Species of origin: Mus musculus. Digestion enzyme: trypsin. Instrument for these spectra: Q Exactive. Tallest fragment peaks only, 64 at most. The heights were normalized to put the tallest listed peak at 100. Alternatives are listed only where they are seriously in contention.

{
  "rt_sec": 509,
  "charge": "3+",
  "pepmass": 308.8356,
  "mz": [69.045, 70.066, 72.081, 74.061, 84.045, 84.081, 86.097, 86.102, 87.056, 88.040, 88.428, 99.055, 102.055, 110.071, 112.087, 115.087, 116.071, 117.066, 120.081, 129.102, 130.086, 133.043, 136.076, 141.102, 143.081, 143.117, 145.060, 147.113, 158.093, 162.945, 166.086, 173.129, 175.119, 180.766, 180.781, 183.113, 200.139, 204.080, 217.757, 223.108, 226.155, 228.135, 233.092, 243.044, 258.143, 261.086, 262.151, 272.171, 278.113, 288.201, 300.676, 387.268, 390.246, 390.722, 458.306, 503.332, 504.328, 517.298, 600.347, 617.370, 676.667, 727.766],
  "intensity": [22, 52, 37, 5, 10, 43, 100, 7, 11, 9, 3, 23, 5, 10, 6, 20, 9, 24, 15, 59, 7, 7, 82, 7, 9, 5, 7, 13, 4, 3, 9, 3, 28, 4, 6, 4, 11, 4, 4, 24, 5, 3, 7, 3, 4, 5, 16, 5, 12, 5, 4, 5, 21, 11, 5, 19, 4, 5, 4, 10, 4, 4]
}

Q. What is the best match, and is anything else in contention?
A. GSYNIKSR
Chance of being right: 99%

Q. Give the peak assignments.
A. 175.119 (y(1) +R); 262.151 (y(2) +S); 390.246 (y(3) +K); 503.332 (y(4) +I); 617.370 (y(5) +N); 390.722 (y(6)(2+) +Y); 145.060 (b(2) +GS); 158.093 (y(1)-NH3); 600.347 (y(5)-NH3); 300.676 (y(5)-NH3(2+)); 117.066 (a(2)); 84.081 (K-NH3 immonium); 86.097 (L/I immonium); 87.056 (N immonium); 112.087 (R-NH3 immonium); 136.076 (Y immonium)

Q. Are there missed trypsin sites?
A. missed=1; after K6.

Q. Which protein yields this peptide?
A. Rho GDP-dissociation inhibitor 1 (Arhgdia, Q99PT1), residues 173 to 180.

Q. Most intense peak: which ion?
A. Identity of m/z 86.097: L/I immonium - the immonium ion of leucine or isoleucine.

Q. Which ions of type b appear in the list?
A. b2.